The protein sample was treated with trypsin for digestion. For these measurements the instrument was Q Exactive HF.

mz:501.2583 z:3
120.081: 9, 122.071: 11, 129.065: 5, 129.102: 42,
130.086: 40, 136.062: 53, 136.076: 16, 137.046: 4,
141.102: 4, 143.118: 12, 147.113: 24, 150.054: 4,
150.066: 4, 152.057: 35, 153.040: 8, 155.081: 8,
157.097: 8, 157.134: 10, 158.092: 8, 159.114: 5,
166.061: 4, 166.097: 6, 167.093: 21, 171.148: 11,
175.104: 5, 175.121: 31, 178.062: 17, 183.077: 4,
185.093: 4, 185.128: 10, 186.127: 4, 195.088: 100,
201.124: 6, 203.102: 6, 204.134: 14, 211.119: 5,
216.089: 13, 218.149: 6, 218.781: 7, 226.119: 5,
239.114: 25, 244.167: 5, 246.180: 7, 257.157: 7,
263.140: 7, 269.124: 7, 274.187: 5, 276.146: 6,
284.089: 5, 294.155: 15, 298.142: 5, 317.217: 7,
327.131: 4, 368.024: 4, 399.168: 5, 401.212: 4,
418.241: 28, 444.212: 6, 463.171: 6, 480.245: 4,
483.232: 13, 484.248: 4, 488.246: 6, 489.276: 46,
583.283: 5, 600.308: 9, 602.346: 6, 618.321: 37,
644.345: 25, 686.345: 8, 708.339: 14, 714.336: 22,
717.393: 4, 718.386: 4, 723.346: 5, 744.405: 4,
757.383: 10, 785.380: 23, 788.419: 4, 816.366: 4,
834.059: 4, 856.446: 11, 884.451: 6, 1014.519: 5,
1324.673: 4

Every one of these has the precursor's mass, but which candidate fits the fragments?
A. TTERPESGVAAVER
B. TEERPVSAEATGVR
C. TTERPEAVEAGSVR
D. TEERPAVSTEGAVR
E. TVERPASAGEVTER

The peptide is TTERPEAVEAGSVR (C). Ion types: b and y; matched: 6 for A, 2 for B, 13 for C, 2 for D and 2 for E.

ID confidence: very strong
Fragment annotation:
y1 175.121
y2 274.187
y4 418.241
y5 489.276
y6 618.321
y7 717.393
y8 788.419
y10 1014.519
b2 203.102
b4 488.246
b6 714.336
b7 785.380
b8 884.451
y1-NH3 158.092
y2-NH3 257.157
y4-NH3 401.212
y6-H2O 600.308
b2-H2O 185.093
a6 686.345
a7 757.383
a8 856.446
internal PEA 298.142
internal TERP 484.248